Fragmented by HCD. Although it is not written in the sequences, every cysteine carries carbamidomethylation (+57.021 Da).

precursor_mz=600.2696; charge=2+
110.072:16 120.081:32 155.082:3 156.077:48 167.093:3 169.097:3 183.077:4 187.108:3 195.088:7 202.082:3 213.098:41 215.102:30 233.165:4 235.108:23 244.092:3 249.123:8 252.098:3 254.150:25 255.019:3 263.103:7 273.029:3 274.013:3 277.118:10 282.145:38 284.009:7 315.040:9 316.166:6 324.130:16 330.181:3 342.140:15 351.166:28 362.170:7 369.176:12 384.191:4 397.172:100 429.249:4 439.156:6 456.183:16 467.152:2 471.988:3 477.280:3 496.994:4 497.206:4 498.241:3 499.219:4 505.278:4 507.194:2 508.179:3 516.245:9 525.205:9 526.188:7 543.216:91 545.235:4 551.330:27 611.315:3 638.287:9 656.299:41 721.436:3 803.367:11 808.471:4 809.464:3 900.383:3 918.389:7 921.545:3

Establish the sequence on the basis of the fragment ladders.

Precursor neutral mass is 1198.525 Da (m/z 600.2696, charge state 2+).

The y ions, taken from the C-terminus, build up from water plus a proton (19.018):
y1 156.077: +137.059 = H
y2 213.098: +57.021 = G
y3 342.140: +129.042 = E
y4 456.183: +114.043 = N
y5 543.216: +87.033 = S
y6 656.299: +113.083 = L/I
y7 803.367: +147.068 = F
y8 918.389: +115.022 = D
Beyond the last y ion, up to the whole peptide (MH+): 281.14 = an open gap

We read the b series from the N-terminus, starting from a proton (1.007):
b? 183.077: +182.070 = an open gap
b? 282.145: +99.068 = V
b? 397.172: +115.027 = D

These singly charged ions give only part of the sequence: <182.070>VDFLSNEGH. L stands for leucine or isoleucine, which have the same mass.

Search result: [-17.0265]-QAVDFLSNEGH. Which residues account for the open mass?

- [-17.0265]-QA: calculated 182.069, observed 182.070
Peptide mass: 1198.525 Da (calculated).

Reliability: confident
Explained peaks: 110.072 [imm. H]; 120.081 [imm. F]; 155.082 [a2]; 156.077 [y1]; 183.077 [b2]; 187.108 [internal VD-CO]; 195.088 [y2-H2O]; 202.082 [internal SN]; 213.098 [y2]; 215.102 [internal VD]; 244.092 [internal NE]; 254.150 [a3]; 263.103 [y5-H2O++]; 282.145 [b3]; 324.130 [y3-H2O]; 342.140 [y3]; 362.170 [internal VDF]; 369.176 [a4]; 397.172 [b4]; 439.156 [y4-NH3]; 456.183 [y4]; 525.205 [y5-H2O]; 526.188 [y5-NH3]; 543.216 [y5]; 638.287 [y6-H2O]; 656.299 [y6]; 803.367 [y7]; 900.383 [y8-H2O]; 918.389 [y8]